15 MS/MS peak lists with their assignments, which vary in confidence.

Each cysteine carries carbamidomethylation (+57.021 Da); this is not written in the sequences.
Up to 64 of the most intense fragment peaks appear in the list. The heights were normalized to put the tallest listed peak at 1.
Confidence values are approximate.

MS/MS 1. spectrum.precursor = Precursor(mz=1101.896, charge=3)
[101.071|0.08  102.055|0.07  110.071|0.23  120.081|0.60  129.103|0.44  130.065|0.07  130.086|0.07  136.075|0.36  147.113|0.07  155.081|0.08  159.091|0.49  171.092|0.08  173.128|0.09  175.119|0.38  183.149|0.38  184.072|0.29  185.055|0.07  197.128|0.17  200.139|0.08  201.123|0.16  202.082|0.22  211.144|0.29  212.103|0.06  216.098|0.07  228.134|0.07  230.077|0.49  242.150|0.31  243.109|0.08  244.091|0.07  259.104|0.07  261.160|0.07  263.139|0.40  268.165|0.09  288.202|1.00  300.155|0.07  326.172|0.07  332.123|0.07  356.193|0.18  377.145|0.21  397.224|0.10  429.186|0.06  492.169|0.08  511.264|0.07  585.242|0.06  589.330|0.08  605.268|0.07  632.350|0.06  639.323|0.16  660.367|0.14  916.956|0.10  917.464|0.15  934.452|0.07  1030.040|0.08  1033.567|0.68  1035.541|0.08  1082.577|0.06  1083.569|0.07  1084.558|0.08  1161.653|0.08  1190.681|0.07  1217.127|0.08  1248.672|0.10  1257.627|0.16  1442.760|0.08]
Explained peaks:
m/z 101.071: immonium Q
m/z 110.071: immonium H
m/z 120.081: immonium F
m/z 136.075: immonium Y
m/z 159.091: immonium W
m/z 175.119: y1
m/z 183.149: int PL-CO
m/z 202.082: a2
m/z 211.144: int PL
m/z 230.077: b2
m/z 242.150: int QL
m/z 243.109: int NQ
m/z 288.202: y2
m/z 326.172: int DPL
m/z 356.193: int NQL
m/z 377.145: b3
m/z 397.224: int PLW
m/z 429.186: int WNQ
m/z 492.169: b4
m/z 511.264: int PLWN
m/z 589.330: y5
m/z 639.323: int PLWNQ
m/z 660.367: y6
m/z 916.956: y17(2+)
m/z 917.464: y17(2+) M+1
m/z 1030.040: y19(2+)
m/z 1033.567: y9
m/z 1161.653: y10
m/z 1248.672: y11
m/z 1442.760: y13
Assignment: NDFDPLWNQLLIAGFDGHSKPYLASVDLR with an M+2 precursor (prob. 0.85); else NDFDPLWN[Deamidated]QLLIAGFDGHSKPYLASVDLR with an M+1 precursor (prob. 0.05)

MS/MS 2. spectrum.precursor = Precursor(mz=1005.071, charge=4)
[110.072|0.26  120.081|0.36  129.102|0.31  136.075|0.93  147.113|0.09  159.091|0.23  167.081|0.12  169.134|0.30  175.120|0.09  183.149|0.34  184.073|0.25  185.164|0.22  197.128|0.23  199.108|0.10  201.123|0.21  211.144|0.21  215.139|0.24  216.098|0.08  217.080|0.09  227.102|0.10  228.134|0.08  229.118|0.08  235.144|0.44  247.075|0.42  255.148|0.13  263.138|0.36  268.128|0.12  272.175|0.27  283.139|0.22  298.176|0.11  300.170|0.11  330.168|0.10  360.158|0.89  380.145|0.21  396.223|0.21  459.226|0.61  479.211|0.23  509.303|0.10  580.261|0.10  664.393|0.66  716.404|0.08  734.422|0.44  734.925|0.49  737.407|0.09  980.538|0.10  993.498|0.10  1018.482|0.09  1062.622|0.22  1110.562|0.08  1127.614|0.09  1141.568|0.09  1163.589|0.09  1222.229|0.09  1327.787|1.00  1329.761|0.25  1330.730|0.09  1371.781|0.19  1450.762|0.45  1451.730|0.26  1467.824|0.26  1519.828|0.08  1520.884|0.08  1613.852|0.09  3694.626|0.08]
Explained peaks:
m/z 110.072: immonium H
m/z 136.075: immonium Y
m/z 175.120: y1
m/z 235.144: a2
m/z 263.138: b2
m/z 298.176: int TPV
m/z 380.145: int YTD
m/z 479.211: b4
m/z 664.393: y13(2+)
m/z 1062.622: y10
m/z 1327.787: y13
Assignment: VYTDITPSTPVTGQLVTTLLSHLHLPPAPLAGLVHSLR with an M+2 precursor (prob. 0.60)

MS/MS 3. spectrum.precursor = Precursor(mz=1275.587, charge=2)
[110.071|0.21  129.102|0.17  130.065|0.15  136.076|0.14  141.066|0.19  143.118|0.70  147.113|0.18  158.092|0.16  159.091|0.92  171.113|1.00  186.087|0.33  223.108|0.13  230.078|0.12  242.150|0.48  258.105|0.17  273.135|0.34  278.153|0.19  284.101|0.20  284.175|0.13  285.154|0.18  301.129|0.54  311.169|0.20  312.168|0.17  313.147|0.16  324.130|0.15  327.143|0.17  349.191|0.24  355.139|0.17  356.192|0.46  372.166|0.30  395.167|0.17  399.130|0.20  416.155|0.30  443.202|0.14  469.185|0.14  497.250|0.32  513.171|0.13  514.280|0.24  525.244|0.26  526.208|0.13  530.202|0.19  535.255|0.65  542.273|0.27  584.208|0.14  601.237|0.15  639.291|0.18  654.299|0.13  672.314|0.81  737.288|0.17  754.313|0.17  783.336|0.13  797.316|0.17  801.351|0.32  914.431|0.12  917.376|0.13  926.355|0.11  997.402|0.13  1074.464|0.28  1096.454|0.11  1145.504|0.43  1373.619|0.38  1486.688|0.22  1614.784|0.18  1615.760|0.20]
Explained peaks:
m/z 110.071: immonium H
m/z 129.102: y1-H2O
m/z 136.076: immonium Y
m/z 143.118: a2
m/z 147.113: y1
m/z 158.092: int AN-CO
m/z 159.091: immonium W
m/z 171.113: b2
m/z 186.087: int AN
m/z 230.078: int ND
m/z 242.150: b3
m/z 273.135: int NW-CO
m/z 278.153: y2
m/z 285.154: int VAN
m/z 301.129: int NW
m/z 324.130: int EHG
m/z 349.191: y3
m/z 356.192: b4
m/z 372.166: int ANW
m/z 395.167: int HGEA
m/z 416.155: int WND
m/z 514.280: a5
m/z 525.244: b5-NH3
m/z 530.202: int NWND
m/z 535.255: y5
m/z 542.273: b5
m/z 639.291: b6-NH3
m/z 654.299: y6-H2O
m/z 672.314: y6
m/z 754.313: b7-NH3
m/z 801.351: y7
m/z 914.431: y8
m/z 917.376: b8-NH3
m/z 1074.464: y9
m/z 1145.504: y10
m/z 1373.619: y12
Assignment: AVANWNDYGALVEACIEHGEAMK with an M+2 precursor (prob. 0.95)

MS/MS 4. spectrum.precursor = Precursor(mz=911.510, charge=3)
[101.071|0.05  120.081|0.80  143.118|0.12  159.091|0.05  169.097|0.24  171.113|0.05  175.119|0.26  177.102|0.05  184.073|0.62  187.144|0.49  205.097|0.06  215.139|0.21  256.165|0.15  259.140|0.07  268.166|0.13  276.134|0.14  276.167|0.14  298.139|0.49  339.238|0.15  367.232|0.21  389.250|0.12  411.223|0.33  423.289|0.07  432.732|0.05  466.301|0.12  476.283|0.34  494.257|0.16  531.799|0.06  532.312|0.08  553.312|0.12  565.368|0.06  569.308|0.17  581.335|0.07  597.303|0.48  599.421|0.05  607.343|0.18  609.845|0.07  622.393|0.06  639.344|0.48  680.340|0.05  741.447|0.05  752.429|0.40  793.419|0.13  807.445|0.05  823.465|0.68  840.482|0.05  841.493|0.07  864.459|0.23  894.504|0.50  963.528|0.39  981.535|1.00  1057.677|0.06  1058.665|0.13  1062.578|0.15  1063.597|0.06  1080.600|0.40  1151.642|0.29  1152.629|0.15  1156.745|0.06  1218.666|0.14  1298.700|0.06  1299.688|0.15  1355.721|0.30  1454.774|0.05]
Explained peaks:
m/z 120.081: immonium F
m/z 143.118: int LG-CO
m/z 159.091: immonium W
m/z 169.097: int PA
m/z 171.113: int LG
m/z 175.119: y1
m/z 177.102: int GF-CO
m/z 187.144: a2
m/z 205.097: int GF
m/z 215.139: b2
m/z 256.165: int GVV
m/z 259.140: y2-NH3
m/z 268.166: int PLG
m/z 276.134: int GFA
m/z 276.167: y2
m/z 298.139: int PAE
m/z 367.232: int PLGV
m/z 389.250: y3
m/z 411.223: int IPAE
m/z 466.301: int PLGVV
m/z 476.283: y4
m/z 494.257: b5-H2O
m/z 531.799: y10-H2O(2+)
m/z 565.368: int PLGVVV
m/z 597.303: int PAELW
m/z 607.343: b6-H2O
m/z 639.344: y5
m/z 752.429: y6
m/z 793.419: b7-H2O
m/z 823.465: y7
m/z 894.504: y8
m/z 963.528: y9-H2O
m/z 981.535: y9
m/z 1080.600: y10
m/z 1151.642: y11
m/z 1298.700: y12
m/z 1355.721: y13
Assignment: TIPAELWPLGVVVGFAVSAAIYSITR with an M+2 precursor (prob. 0.99)

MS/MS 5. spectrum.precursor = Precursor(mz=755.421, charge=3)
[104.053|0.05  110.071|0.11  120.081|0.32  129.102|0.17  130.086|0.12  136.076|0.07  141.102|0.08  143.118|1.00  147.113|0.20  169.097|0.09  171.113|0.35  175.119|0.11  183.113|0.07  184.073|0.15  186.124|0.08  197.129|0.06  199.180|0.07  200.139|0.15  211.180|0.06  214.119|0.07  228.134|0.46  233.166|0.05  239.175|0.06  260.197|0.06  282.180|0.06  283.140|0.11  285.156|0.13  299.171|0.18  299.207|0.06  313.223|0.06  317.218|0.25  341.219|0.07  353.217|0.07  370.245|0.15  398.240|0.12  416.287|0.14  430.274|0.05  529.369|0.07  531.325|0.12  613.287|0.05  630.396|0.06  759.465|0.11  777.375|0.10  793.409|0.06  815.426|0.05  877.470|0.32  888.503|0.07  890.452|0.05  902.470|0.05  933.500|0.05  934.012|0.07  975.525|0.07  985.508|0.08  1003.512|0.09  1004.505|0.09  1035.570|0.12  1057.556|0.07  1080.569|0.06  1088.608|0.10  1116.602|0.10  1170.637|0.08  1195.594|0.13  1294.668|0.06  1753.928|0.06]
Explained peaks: -
Assignment: no reliable match

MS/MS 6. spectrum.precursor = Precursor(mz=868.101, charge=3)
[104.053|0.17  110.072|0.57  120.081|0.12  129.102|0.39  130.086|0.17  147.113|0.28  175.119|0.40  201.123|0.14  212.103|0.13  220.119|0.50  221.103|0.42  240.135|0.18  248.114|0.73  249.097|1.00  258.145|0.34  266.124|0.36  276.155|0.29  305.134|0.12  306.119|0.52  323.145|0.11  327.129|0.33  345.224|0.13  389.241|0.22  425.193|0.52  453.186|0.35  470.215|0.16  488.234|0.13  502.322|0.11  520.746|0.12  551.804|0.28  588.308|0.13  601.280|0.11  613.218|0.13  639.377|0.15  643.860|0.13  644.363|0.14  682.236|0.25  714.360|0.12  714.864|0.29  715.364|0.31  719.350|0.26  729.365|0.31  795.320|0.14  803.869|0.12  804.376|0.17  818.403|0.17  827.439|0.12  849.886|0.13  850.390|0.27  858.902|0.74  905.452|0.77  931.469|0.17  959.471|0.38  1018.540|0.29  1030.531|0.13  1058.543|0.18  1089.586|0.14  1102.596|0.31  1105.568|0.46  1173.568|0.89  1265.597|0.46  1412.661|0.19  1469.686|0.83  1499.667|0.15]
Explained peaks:
m/z 104.053: immonium M
m/z 110.072: immonium H
m/z 129.102: y1-H2O
m/z 130.086: y1-NH3
m/z 147.113: y1
m/z 258.145: y2-H2O
m/z 276.155: y2
m/z 327.129: int DPN
m/z 389.241: y3
m/z 502.322: y4
m/z 551.804: y9(2+)
m/z 601.280: int PTHQH
m/z 639.377: y5
m/z 714.864: y12(2+)
m/z 715.364: y12(2+) M+1
m/z 729.365: b6
m/z 959.471: b8
m/z 1058.543: b9
m/z 1102.596: y9
m/z 1173.568: b10
Assignment: GRWETVMVVDPNDPTHQHLIEK with an M+1 precursor (prob. 0.90)

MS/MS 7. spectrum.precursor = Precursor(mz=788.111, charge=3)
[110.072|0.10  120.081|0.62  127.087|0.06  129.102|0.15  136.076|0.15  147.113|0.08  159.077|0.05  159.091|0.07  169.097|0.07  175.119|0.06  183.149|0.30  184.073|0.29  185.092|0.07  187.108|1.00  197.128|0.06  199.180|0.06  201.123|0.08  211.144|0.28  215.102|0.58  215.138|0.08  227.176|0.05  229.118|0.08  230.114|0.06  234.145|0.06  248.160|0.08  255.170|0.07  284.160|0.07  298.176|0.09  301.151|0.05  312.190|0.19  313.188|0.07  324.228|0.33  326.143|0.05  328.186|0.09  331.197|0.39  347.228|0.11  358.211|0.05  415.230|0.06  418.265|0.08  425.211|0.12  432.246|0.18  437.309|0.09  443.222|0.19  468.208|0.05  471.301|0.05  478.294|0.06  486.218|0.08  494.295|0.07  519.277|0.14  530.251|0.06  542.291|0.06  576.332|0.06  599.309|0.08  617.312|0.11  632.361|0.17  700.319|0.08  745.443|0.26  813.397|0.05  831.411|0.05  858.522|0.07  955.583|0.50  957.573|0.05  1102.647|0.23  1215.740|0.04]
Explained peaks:
m/z 120.081: immonium F
m/z 129.102: y1-H2O
m/z 147.113: y1
m/z 183.149: int PI-CO
m/z 185.092: int PS
m/z 187.108: a2
m/z 197.128: int LT-H2O
m/z 199.180: int LL-CO
m/z 201.123: int SL
m/z 211.144: int PI
m/z 215.102: b2
m/z 215.138: int LT
m/z 227.176: int LL
m/z 229.118: int ID
m/z 234.145: y2
m/z 313.188: y3-H2O
m/z 324.228: int PIL
m/z 328.186: b3
m/z 331.197: y3
m/z 358.211: int LFP
m/z 432.246: y4
m/z 437.309: int PILI
m/z 478.294: y9(2+)
m/z 519.277: y5
m/z 530.251: b5
m/z 632.361: y6
m/z 700.319: b7-H2O
m/z 745.443: y7
m/z 813.397: b8-H2O
m/z 831.411: b8
m/z 858.522: y8
m/z 955.583: y9
m/z 1102.647: y10
m/z 1215.740: y11
Assignment: DVIDSTSLLTTLFPILISTPSK with an M+1 precursor (prob. 0.99)

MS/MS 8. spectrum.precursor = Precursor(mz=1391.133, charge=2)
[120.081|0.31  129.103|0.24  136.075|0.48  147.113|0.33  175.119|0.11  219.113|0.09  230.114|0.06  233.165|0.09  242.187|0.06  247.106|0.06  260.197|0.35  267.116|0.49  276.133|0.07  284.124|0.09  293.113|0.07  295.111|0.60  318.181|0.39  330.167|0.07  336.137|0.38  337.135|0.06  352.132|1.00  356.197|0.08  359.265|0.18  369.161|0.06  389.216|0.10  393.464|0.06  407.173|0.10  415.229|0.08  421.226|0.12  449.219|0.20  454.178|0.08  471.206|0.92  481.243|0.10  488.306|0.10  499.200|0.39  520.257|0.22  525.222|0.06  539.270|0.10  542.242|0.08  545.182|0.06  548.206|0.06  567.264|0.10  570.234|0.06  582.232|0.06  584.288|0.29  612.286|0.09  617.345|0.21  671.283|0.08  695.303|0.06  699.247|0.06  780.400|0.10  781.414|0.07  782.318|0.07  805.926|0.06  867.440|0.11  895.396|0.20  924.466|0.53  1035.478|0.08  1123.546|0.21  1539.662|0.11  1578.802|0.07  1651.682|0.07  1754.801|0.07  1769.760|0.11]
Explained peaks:
m/z 120.081: immonium F
m/z 129.103: y1-H2O
m/z 136.075: immonium Y
m/z 147.113: y1
m/z 230.114: int TQ
m/z 242.187: y2-H2O
m/z 260.197: y2
m/z 267.116: a2
m/z 293.113: int YE
m/z 295.111: b2
m/z 318.181: int GFI
m/z 330.167: int TEV
m/z 336.137: int MGF
m/z 352.132: b3
m/z 359.265: y3
m/z 389.216: int GFIA
m/z 449.219: int MGFI
m/z 471.206: a4
m/z 488.306: y4
m/z 499.200: b4
m/z 584.288: a5
m/z 612.286: b5
m/z 617.345: y5
m/z 780.400: y6
m/z 867.440: y7
m/z 895.396: b8-H2O
m/z 924.466: y8
m/z 1123.546: y10
m/z 1539.662: y14
Assignment: YMGFIATEVTQGEDDAQGSYEEVLK with an M+1 precursor (prob. 0.60); else YMGFIATEVTQ[Deamidated]GEDDAQGSYEEVLK (prob. 0.35)

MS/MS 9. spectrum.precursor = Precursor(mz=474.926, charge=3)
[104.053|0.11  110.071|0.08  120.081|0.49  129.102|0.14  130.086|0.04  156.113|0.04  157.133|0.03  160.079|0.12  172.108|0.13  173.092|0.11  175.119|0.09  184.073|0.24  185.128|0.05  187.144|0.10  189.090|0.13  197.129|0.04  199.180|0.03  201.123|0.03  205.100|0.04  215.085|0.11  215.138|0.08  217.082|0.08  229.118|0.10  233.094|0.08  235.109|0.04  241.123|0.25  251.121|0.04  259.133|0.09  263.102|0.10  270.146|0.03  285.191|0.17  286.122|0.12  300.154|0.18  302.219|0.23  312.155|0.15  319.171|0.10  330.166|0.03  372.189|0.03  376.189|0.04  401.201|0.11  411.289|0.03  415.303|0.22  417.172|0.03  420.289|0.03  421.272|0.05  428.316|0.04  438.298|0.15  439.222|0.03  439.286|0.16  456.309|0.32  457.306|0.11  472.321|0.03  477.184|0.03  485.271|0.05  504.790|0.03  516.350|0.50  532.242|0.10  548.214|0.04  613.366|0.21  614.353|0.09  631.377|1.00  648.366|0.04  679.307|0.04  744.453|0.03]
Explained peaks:
m/z 104.053: immonium M
m/z 120.081: immonium F
m/z 157.133: int AL-CO
m/z 172.108: y1-NH3
m/z 173.092: int TA
m/z 185.128: int AL
m/z 187.144: int TL-CO
m/z 197.129: int TL-H2O
m/z 201.123: int LD-CO
m/z 205.100: a2
m/z 215.085: b2-H2O
m/z 215.138: int TL
m/z 217.082: int DT
m/z 229.118: int LD
m/z 233.094: b2
m/z 235.109: int DF-CO
m/z 263.102: int DF
m/z 285.191: y2-NH3
m/z 286.122: b3-H2O
m/z 300.154: int ALD
m/z 302.219: y2
m/z 312.155: int IDT-H2O
m/z 330.166: int IDT
m/z 376.189: int LDF
m/z 401.201: int TALD
m/z 415.303: y3
m/z 516.350: y4
m/z 532.242: b5
m/z 613.366: y5-H2O
m/z 614.353: y5-NH3
m/z 631.377: y5
m/z 679.307: b6
m/z 744.453: y6
Assignment: MTALDFIDTLIR[Methyl] (prob. 0.80)

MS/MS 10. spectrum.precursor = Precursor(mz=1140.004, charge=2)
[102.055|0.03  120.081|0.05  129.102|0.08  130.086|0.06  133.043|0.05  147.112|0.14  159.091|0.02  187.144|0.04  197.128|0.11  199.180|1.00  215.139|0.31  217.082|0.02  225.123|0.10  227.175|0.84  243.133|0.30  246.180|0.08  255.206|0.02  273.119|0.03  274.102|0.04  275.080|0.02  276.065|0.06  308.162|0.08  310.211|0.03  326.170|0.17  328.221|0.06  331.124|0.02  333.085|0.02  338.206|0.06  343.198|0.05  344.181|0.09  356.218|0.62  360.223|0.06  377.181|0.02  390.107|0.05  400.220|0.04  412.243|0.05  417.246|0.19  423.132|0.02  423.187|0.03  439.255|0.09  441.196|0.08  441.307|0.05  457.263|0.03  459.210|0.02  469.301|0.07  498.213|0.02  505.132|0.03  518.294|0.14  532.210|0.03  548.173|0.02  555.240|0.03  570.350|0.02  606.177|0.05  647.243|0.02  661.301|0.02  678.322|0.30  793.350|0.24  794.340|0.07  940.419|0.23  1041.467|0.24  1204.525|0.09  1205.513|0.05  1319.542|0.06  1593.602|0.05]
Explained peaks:
m/z 102.055: immonium E
m/z 120.081: immonium F
m/z 129.102: y1-H2O
m/z 130.086: y1-NH3
m/z 133.043: immonium C(cam)
m/z 147.112: y1
m/z 187.144: int LT-CO
m/z 197.128: int LT-H2O
m/z 199.180: a2
m/z 215.139: int LT
m/z 217.082: int TD
m/z 225.123: int IE-H2O
m/z 227.175: b2
m/z 243.133: int IE
m/z 246.180: y2
m/z 273.119: int TGN
m/z 274.102: int TDG
m/z 275.080: int GGC
m/z 276.065: int CD
m/z 326.170: int ELT-H2O
m/z 328.221: a3
m/z 331.124: int TDGG
m/z 333.085: int GCD
m/z 338.206: b3-H2O
m/z 343.198: y3-NH3
m/z 344.181: int ELT
m/z 356.218: b3
m/z 360.223: y3
m/z 390.107: int DGGC
m/z 400.220: y4-NH3
m/z 417.246: y4
m/z 423.132: int FDC
m/z 441.307: a4
m/z 457.263: int IELT
m/z 459.210: int ELTD
m/z 469.301: b4
m/z 518.294: y5
m/z 570.350: b5
m/z 661.301: y6-NH3
m/z 678.322: y6
m/z 793.350: y7
m/z 940.419: y8
m/z 1041.467: y9
m/z 1204.525: y10
m/z 1319.542: y11
Assignment: LIELTDGGCDYTFDCTGNVK with an M+1 precursor (prob. 0.99)

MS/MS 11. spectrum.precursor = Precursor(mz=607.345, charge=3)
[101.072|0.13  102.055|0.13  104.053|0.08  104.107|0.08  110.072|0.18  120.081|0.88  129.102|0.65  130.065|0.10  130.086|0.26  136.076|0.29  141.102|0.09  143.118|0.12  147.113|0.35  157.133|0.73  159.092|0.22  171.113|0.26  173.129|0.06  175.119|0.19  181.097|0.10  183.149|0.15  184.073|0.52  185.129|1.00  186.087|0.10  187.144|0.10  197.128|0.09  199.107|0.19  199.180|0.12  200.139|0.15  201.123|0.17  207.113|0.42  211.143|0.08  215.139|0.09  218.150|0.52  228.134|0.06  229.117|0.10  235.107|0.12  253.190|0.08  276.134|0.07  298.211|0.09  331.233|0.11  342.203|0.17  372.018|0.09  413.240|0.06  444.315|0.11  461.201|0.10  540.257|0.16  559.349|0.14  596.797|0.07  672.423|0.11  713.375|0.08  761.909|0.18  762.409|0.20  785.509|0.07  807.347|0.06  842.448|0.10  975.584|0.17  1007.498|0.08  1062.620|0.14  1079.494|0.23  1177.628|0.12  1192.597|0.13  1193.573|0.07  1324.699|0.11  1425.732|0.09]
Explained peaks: -
Assignment: no confident match

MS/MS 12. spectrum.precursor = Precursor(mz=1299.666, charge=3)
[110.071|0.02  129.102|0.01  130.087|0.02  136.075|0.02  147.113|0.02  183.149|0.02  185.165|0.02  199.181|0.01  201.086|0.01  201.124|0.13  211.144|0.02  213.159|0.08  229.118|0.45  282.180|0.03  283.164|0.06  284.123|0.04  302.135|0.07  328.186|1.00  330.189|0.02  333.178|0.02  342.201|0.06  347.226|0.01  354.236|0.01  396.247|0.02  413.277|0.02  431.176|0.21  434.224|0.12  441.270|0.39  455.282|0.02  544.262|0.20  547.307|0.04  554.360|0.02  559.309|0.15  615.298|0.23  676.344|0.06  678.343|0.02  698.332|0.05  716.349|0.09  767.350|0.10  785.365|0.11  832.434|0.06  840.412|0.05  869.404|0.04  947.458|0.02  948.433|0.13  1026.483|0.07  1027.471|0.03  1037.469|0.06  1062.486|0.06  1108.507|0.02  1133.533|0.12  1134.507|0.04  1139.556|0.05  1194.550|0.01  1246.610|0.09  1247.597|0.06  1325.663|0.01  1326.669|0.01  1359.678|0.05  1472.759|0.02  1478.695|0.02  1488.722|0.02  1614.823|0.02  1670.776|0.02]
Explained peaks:
m/z 110.071: immonium H
m/z 129.102: y1-H2O
m/z 130.087: y1-NH3
m/z 136.075: immonium Y
m/z 147.113: y1
m/z 183.149: int IP-CO
m/z 185.165: int LV-CO
m/z 201.124: a2
m/z 211.144: int IP
m/z 213.159: int LV
m/z 229.118: b2
m/z 282.180: int PIA
m/z 328.186: b3
m/z 342.201: int EVI
m/z 347.226: y3
m/z 413.277: a4
m/z 441.270: b4
m/z 554.360: b5
m/z 559.309: y5
m/z 840.412: y8
m/z 1026.483: y10
m/z 1139.556: y11
m/z 1478.695: y14-NH3
Assignment: DLVLIPIAFTSDHIETLYELDQEVIGESGHPDTVK with an M+3 precursor (prob. 0.85)

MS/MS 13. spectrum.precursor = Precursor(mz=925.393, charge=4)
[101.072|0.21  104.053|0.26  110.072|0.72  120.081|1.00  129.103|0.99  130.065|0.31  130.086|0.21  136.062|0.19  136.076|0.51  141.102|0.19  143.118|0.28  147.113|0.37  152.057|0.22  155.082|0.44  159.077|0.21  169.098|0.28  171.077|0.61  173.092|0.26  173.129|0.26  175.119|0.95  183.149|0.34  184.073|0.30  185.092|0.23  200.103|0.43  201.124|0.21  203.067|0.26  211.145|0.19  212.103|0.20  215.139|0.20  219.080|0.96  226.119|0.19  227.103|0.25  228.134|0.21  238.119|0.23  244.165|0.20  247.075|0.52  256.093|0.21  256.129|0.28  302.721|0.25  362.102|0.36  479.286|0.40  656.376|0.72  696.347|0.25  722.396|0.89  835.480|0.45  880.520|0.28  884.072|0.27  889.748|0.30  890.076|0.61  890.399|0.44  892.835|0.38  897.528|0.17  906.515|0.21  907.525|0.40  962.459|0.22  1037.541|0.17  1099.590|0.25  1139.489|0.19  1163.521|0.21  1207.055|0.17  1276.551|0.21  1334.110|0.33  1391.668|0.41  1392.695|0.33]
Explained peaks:
m/z 104.053: immonium M
m/z 110.072: immonium H
m/z 175.119: y1
m/z 200.103: int AAG
m/z 219.080: a2
m/z 238.119: int PGT-H2O
m/z 247.075: b2
m/z 256.129: int PGT
m/z 362.102: b3
m/z 696.347: y13-H3PO4(2+)
m/z 722.396: y6
m/z 835.480: y7
m/z 1037.541: y9
m/z 1163.521: y23-H3PO4(2+)
m/z 1391.668: y13-H3PO4
Assignment: DMDSATAAGLPGTSSGEQ[Deamidated]SGGGHHPGS[Phospho]MSDIPEIAHR (prob. 0.55); else DMDSATAAGLPGTSSGEQSGGGHHPGS[Phospho]MSDIPEIAHR with an M+1 precursor (prob. 0.30)

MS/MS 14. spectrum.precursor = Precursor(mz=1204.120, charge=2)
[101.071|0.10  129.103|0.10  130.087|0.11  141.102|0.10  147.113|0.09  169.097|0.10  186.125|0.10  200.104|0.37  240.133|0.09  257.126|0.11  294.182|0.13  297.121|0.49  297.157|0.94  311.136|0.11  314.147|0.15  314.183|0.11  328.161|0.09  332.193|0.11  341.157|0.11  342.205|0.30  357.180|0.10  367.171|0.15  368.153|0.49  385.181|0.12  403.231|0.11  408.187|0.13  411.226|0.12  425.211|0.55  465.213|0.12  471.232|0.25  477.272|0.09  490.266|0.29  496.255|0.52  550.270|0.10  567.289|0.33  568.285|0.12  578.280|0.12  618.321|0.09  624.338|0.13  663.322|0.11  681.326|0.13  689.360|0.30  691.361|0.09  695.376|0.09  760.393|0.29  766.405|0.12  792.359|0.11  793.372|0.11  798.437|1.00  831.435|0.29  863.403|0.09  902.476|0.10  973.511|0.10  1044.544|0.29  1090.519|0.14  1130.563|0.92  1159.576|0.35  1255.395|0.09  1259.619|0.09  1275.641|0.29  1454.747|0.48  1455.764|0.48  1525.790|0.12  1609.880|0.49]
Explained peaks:
m/z 101.071: a1
m/z 129.103: y1-H2O
m/z 130.087: y1-NH3
m/z 141.102: int AP-CO
m/z 147.113: y1
m/z 169.097: int AP
m/z 200.104: b2
m/z 240.133: int APA
m/z 257.126: int QQ
m/z 297.121: b3-NH3
m/z 297.157: int PAQ
m/z 314.147: b3
m/z 314.183: y3-H2O
m/z 328.161: int AQQ
m/z 332.193: y3
m/z 357.180: int VDAA
m/z 367.171: b4-H2O
m/z 368.153: b4-NH3
m/z 385.181: b4
m/z 403.231: y4
m/z 411.226: int PVVD
m/z 465.213: b5-NH3
m/z 490.266: y5
m/z 496.255: int PAQQA
m/z 567.289: int PAQQAA
m/z 618.321: y6
m/z 663.322: b7-H2O
m/z 681.326: b7
m/z 689.360: y7
m/z 760.393: y8
m/z 792.359: b8-NH3
m/z 831.435: y9
m/z 863.403: b9-NH3
m/z 902.476: y10
m/z 973.511: y11
m/z 1044.544: y12
m/z 1130.563: b12-NH3
m/z 1159.576: y13
m/z 1454.747: y16
m/z 1525.790: y17
Assignment: QANAPAQQAAPVVDAAAAAAQSANAK with an M+2 precursor (prob. 0.98)

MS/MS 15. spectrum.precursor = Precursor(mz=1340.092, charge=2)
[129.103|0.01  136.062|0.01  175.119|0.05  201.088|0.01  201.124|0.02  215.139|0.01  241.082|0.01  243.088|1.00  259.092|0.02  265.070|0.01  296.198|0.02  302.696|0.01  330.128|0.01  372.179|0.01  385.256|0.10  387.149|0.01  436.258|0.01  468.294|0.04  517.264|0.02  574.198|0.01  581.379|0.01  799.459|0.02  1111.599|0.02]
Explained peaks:
m/z 175.119: y1
m/z 201.124: b2
m/z 296.198: b3-H2O
m/z 385.256: y3
m/z 468.294: y4-H3PO4
m/z 581.379: y5-H3PO4
m/z 799.459: y7-H3PO4
m/z 1111.599: y10-H3PO4
Assignment: VTIEESASSAVNGGS[Phospho]PTNSMLT[Phospho]PIR with an M+1 precursor (prob. 0.45); else VTIEES[Phospho]ASSAVNGGSPTNSMLT[Phospho]PIR with an M+1 precursor (prob. 0.15); else VTIEESAS[Phospho]SAVNGGSPTNSMLT[Phospho]PIR with an M+1 precursor (prob. 0.10); else VTIEESASS[Phospho]AVNGGSPTNSMLT[Phospho]PIR with an M+1 precursor (prob. 0.10)

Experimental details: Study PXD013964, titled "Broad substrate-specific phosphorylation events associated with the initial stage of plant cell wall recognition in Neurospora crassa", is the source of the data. The sample was sourced from Neurospora crassa. Digestion of the proteins employed trypsin. Measured on Q Exactive.